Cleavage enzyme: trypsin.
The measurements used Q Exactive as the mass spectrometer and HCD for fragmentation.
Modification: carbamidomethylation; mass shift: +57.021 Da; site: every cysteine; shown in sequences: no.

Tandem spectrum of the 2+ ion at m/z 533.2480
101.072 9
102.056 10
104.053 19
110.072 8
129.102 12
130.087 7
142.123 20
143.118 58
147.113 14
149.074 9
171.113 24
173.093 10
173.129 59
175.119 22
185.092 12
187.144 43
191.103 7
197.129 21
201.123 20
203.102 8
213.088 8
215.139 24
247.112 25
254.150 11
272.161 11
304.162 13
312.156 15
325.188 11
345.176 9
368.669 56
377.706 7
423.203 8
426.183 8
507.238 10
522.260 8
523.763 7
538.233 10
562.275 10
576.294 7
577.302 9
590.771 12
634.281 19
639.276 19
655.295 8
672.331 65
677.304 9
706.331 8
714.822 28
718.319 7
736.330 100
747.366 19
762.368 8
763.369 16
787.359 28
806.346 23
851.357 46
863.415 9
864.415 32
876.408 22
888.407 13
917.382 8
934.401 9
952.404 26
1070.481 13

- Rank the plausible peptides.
  ITDPTDM[+15.9949]TR (99%)

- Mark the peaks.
  104.053 = imm M, 175.119 = y1, 187.144 = a2, 197.129 = b2-H2O, 215.139 = b2, 312.156 = b3-H2O, 368.669 = y6^2, 423.203 = y3, 426.183 = y7^2, 538.233 = y4, 639.276 = y5, 672.331 = y6-CH4SO, 718.319 = y6-H2O, 736.330 = y6, 787.359 = y7-CH4SO, 851.357 = y7, 888.407 = y8-CH4SO, 934.401 = y8-H2O, 952.404 = y8
Likely interfering peptide: AVTEQGHELSNEER [z=3] - 171.113 = b2, 272.161 = b3, 304.162 = y2, 634.281 = y5, 747.366 = y6, 876.408 = y7, 1070.481 = y9